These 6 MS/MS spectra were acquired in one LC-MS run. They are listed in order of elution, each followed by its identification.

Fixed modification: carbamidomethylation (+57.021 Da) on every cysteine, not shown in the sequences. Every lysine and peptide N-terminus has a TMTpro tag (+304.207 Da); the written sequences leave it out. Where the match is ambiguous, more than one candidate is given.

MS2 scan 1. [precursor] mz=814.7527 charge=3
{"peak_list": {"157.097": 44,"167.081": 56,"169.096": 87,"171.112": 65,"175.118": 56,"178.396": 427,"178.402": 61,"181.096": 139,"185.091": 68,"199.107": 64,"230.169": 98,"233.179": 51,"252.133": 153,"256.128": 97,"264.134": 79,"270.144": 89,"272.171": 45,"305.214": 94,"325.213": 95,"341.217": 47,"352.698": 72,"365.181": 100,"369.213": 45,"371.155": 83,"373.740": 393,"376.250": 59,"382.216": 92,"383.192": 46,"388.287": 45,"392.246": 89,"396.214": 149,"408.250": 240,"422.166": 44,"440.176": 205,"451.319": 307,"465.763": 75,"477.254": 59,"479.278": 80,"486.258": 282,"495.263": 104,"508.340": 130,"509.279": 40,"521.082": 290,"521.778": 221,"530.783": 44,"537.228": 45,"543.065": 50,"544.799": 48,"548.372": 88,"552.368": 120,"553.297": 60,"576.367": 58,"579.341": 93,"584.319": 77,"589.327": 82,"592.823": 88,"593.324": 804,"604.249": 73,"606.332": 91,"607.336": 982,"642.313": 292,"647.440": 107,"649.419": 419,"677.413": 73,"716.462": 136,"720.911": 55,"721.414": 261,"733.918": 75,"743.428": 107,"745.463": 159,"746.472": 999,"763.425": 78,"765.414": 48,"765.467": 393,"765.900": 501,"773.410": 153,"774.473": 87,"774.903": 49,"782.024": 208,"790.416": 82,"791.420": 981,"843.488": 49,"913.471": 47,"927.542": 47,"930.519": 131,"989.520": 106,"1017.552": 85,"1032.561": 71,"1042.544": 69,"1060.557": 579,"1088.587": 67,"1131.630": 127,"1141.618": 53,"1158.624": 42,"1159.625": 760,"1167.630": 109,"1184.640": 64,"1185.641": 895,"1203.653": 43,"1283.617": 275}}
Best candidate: SSQPSPTAVPASDS(+79.97)PPTK
P(correct): 0.99
Other possibilities: -
Molecular formula: C90[13C]14H171N22[15N]4O38P
Monoisotopic mass: 2441.2336 Da
Bond coverage: 12 of 17
From protein: MAP7 domain-containing protein 1 (MAP7D1, Q3KQU3)
Taxon: Homo sapiens
Peak assignments: y1 (451.319), y2 (552.368), y3 (649.419), y3(2+) (325.213), y4 (746.472), y4(2+) (373.740), y5 (913.471), y9 (1283.617), y9(2+) (642.313), b1 (392.246), b2 (479.278), b3 (607.336), b5 (791.420), b7 (989.520), b8 (1060.557), b9 (1159.625), y5-H3PO4(2+) (408.250), y6-H3PO4 (930.519), y6-H3PO4(2+) (465.763), y7-H3PO4 (1017.552), y7-H3PO4(2+) (509.279), y8-H3PO4 (1088.587), y8-H3PO4(2+) (544.799), y9-H3PO4 (1185.641), y9-H3PO4(2+) (593.324), b3-H2O (589.327), b5-H2O (773.410), b8-H2O (1042.544), b9-H2O (1141.618), a3 (579.341), a5 (763.425), a8 (1032.561), a9 (1131.630), int PS-CO (157.097), int PS-H2O (167.081), int PA (169.096), int AV (171.112), int PT-H2O (181.096), int PS (185.091), int PT (199.107), int PTA-H2O (252.133), int PAS (256.128), int PTA (270.144), int PTAV (369.213), int PASD (371.155), int PSPT (383.192), int PSPTAV (553.297), intact tag (305.214)

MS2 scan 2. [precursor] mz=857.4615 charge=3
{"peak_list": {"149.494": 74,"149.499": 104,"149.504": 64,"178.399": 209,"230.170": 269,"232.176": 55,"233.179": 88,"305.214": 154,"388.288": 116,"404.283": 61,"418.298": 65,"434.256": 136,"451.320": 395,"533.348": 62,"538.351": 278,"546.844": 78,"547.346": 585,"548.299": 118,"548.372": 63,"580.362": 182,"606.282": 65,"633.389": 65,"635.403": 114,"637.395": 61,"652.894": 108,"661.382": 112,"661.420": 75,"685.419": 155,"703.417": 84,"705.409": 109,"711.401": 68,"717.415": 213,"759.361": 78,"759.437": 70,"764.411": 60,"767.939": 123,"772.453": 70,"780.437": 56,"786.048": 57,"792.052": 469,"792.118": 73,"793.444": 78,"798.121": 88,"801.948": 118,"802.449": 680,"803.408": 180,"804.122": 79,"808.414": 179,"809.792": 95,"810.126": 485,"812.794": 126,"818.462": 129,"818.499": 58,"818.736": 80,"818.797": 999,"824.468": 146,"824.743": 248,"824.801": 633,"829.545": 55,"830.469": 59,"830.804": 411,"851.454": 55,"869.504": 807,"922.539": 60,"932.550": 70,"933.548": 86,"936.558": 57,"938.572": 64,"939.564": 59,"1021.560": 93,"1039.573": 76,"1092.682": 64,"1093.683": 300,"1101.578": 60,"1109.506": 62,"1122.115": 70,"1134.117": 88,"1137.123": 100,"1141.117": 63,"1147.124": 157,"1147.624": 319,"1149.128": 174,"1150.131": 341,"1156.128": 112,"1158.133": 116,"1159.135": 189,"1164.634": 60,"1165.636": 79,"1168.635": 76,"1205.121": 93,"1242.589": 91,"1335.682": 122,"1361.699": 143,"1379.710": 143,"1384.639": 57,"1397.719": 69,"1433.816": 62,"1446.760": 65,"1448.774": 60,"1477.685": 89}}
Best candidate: ENIKPNETS(+79.97)PSFSK
P(correct): 0.98
Other possibilities: -
Molecular formula: C92[13C]21H184N21[15N]6O37P
Monoisotopic mass: 2569.3611 Da
Bond coverage: 12 of 13
From protein: Ataxin-2 (ATXN2, Q99700)
Taxon: Homo sapiens
Peak assignments: y1 (451.320), y2 (538.351), y3 (685.419), y4 (772.453), y5 (869.504), y10 (1477.685), b1 (434.256), b2 (548.299), b3 (661.382), b4 (1093.683), b4(2+) (547.346), b6(2+) (652.894), b7 (1433.816), b7(2+) (717.415), b8(2+) (767.939), y7-H3PO4 (1039.573), y10-H3PO4 (1379.710), b9-H3PO4(2+) (802.449), a3 (633.389), precursor-H3PO4(3+) (824.801), intact tag (305.214)

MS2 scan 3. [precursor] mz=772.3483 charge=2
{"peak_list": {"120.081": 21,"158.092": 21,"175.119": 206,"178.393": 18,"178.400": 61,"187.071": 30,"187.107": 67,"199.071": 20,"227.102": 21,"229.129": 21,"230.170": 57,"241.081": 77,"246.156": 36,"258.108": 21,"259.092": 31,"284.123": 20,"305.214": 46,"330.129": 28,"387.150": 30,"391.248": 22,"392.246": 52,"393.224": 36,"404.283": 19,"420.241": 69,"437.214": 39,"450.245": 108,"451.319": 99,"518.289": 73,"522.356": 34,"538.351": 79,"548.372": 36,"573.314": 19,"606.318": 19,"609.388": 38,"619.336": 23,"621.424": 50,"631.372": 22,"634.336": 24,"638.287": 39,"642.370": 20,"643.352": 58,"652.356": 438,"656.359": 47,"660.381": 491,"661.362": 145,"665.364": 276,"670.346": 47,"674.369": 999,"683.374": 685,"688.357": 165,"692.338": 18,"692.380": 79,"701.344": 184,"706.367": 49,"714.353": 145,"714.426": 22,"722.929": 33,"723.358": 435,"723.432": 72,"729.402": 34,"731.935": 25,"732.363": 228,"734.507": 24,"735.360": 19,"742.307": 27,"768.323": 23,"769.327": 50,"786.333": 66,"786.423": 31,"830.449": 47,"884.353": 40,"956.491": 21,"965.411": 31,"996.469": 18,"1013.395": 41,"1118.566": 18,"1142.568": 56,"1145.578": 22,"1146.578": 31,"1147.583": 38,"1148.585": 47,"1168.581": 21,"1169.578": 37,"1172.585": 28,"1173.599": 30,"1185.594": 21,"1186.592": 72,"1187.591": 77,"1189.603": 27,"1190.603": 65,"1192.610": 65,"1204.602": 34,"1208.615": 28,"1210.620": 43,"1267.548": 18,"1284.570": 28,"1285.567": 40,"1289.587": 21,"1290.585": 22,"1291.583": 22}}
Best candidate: SGS(+79.97)TS(+79.97)PLGFAR
P(correct): 0.95
Other possibilities: -
Molecular formula: C54[13C]7H101N15[15N]2O25P2
Monoisotopic mass: 1542.6805 Da
Bond coverage: 6 of 10
From protein: Serine/threonine-protein kinase ULK1 (ULK1, O75385)
Taxon: Homo sapiens
Peak assignments: y1 (175.119), y2 (246.156), y3 (393.224), y4 (450.245), y6 (660.381), b1 (392.246), y1-NH3 (158.092), y2-NH3 (229.129), y6-NH3 (643.352), y7-H3PO4 (729.402), y8-H3PO4 (830.449), b3-H3PO4 (518.289), b4-H3PO4 (619.336), b5-H3PO4 (786.333), b7-H3PO4 (996.469), precursor-H3PO4(2+) (723.358), imm(F) (120.081), intact tag (305.214)

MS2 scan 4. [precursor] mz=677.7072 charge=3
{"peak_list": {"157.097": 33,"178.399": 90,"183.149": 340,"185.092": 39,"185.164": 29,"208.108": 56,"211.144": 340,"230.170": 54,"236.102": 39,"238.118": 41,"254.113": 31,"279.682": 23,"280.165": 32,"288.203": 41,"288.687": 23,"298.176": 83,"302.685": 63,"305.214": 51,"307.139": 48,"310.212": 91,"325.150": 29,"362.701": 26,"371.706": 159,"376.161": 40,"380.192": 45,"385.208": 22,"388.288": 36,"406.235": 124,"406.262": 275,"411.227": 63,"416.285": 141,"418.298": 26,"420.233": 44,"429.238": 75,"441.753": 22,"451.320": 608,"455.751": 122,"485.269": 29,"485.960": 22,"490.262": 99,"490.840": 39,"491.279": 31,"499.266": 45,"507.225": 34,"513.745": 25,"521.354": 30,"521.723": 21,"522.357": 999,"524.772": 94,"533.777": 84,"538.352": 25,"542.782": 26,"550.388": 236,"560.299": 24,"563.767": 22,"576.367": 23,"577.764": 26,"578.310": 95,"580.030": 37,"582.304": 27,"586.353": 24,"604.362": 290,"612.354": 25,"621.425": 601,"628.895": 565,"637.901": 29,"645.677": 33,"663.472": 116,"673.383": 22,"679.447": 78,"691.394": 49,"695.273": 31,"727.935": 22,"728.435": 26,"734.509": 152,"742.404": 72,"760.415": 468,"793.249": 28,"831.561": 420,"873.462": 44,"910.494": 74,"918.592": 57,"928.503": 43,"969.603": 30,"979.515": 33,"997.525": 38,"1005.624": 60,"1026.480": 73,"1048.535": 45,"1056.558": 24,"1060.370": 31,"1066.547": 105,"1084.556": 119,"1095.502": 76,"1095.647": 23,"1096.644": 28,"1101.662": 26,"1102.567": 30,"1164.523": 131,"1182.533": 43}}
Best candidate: TPTSS(+79.97)PASSPLVAK
P(correct): 0.98
Other possibilities: -
Molecular formula: C74[13C]14H150N17[15N]4O30P
Monoisotopic mass: 2030.0946 Da
Bond coverage: 10 of 13
From protein: Ribosomal RNA processing protein 1 homolog B (RRP1B, Q14684)
Taxon: Homo sapiens
Peak assignments: y1 (451.320), y2 (522.357), y3 (621.425), y4 (734.509), y5 (831.561), y5(2+) (416.285), y6 (918.592), y7 (1005.624), b1 (406.262), b3 (604.362), b4 (691.394), b7 (1026.480), b3-H2O (586.353), b4-H2O (673.383), b5-H3PO4 (760.415), b7-H3PO4 (928.503), b8-H2O (1095.502), b9-H3PO4 (1102.567), b9-H2O (1182.533), a3 (576.367), int SP-CO (157.097), int PL-CO (183.149), int SP (185.092), int PL (211.144), int SPL-H2O (280.165), int SPL (298.176), int PLV (310.212), int SSPL (385.208), intact tag (305.214)

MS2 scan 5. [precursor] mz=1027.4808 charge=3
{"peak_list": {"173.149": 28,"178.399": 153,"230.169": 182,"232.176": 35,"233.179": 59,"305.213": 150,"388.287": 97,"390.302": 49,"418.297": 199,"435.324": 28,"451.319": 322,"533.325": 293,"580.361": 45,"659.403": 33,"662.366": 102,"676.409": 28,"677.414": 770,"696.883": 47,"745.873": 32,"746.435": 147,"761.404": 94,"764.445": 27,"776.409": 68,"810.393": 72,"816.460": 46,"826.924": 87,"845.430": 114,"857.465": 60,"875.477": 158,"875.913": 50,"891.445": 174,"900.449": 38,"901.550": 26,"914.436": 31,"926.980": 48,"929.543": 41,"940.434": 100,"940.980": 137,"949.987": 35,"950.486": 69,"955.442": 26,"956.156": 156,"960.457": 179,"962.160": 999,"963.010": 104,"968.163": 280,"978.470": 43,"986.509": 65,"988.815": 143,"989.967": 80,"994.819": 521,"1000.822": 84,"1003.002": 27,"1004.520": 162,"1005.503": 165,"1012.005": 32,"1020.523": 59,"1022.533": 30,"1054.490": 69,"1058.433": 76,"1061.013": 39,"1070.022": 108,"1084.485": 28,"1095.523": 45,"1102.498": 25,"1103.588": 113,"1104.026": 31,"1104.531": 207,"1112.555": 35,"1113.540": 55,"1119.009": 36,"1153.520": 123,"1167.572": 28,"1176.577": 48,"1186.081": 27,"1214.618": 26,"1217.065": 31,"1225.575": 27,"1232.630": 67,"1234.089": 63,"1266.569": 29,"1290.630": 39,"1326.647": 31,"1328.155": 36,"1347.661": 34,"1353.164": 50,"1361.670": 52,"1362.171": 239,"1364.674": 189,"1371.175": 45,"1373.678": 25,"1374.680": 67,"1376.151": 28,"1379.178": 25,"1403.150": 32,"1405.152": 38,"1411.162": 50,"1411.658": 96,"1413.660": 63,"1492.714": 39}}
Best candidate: IDENS(+79.97)DKEMEVEES(+79.97)PEK
P(correct): 0.99
Other possibilities: -
Molecular formula: C105[13C]21H207N23[15N]6O52P2S
Monoisotopic mass: 3079.4167 Da
Bond coverage: 15 of 16
From protein: Formin-binding protein 4 (FNBP4, Q8N3X1)
Taxon: Homo sapiens
Peak assignments: y1 (451.319), y2 (580.361), y3 (677.414), y6 (1102.498), y11(2+) (1012.005), b1 (418.297), b2 (533.325), b3 (662.366), b4 (776.409), b6 (1058.433), b7(2+) (745.873), b8(2+) (810.393), b9(2+) (875.913), b10(2+) (940.434), b11(2+) (989.967), b12(2+) (1054.490), b13(2+) (1119.009), y3-H2O (659.403), y4-H3PO4 (746.435), y5-H3PO4 (875.477), y5-H2O (955.442), y6-H3PO4 (1004.520), y6-H2O (1084.485), y7-H3PO4 (1103.588), y8-H3PO4 (1232.630), y10-H3PO4 (1492.714), y11-H3PO4(2+) (963.010), y11-H2O(2+) (1003.002), y12-H3PO4(2+) (1020.523), y13-H3PO4(2+) (1104.026), y15-H3PO4(2+) (1225.575), b5-H3PO4 (845.430), b6-H3PO4 (960.457), b7-H3PO4(2+) (696.883), b8-H3PO4(2+) (761.404), b9-H3PO4(2+) (826.924), b10-H3PO4(2+) (891.445), b11-H3PO4(2+) (940.980), b12-H3PO4(2+) (1005.503), b13-H3PO4(2+) (1070.022), b14-H3PO4(2+) (1153.520), b16-H3PO4(2+) (1266.569), a1 (390.302), precursor-H3PO4(3+) (994.819), intact tag (305.213)

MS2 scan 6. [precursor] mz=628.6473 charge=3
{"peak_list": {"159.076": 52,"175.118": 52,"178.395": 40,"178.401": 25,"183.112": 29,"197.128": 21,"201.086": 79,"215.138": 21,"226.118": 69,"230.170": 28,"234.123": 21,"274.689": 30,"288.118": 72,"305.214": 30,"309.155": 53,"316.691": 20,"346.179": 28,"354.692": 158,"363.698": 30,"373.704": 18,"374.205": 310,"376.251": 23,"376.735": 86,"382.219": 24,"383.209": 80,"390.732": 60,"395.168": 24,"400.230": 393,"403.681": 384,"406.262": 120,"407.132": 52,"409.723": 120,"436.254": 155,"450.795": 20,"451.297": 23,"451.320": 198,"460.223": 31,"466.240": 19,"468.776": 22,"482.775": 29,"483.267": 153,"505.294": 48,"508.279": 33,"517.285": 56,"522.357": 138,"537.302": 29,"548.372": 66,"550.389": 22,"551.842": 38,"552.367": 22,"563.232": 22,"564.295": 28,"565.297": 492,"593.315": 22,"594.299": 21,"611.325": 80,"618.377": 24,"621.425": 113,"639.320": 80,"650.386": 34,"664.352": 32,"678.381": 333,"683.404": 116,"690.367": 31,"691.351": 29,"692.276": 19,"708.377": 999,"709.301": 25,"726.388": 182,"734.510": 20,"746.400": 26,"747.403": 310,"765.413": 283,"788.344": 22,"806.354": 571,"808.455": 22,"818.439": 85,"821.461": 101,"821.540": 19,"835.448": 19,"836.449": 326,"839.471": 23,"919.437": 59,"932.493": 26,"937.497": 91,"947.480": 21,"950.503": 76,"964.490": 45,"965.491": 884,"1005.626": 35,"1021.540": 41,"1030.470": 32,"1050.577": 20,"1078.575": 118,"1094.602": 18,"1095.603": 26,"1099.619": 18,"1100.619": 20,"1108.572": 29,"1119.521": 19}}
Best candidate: MEISAELPQT(+79.97)PQR
P(correct): 0.99
Other possibilities: -
Molecular formula: C71[13C]7H132N19[15N]2O28PS
Monoisotopic mass: 1882.9185 Da
Bond coverage: 10 of 12
From protein: E3 ubiquitin-protein ligase UBR1 (UBR1, Q8IWV7)
Taxon: Homo sapiens
Peak assignments: y1 (175.118), y3 (400.230), y5 (709.301), y6 (806.354), y6(2+) (403.681), y7 (919.437), y7(2+) (460.223), y9 (1119.521), b1 (436.254), b2 (565.297), b3 (678.381), b4 (765.413), b5 (836.449), b6 (965.491), b7 (1078.575), y3-H2O (382.219), y4-H3PO4 (483.267), y4-H2O (563.232), y5-H3PO4 (611.325), y5-NH3 (692.276), y6-H3PO4 (708.377), y6-H2O (788.344), y6-H3PO4(2+) (354.692), y6-NH3(2+) (395.168), y7-H3PO4 (821.461), y8-H3PO4 (950.503), y8-H2O (1030.470), y9-H3PO4 (1021.540), y10-H3PO4 (1108.572), b4-H2O (747.403), b5-H2O (818.439), b6-H2O (947.480), a2 (537.302), a3 (650.386), a5 (808.455), a6 (937.497), a7 (1050.577), int SA (159.076), int AE (201.086), int PQ (226.118), int SAE (288.118), int PQT(+79.97) (407.132), intact tag (305.214)

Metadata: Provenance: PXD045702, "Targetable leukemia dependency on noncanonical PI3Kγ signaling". In terms of species, the sample is from Homo sapiens. Recorded for this sample: extract: phosphopeptide enrichment (Fe-NTA). The proteins underwent trypsin digestion. Acquisition: HCD on Orbitrap Fusion Lumos.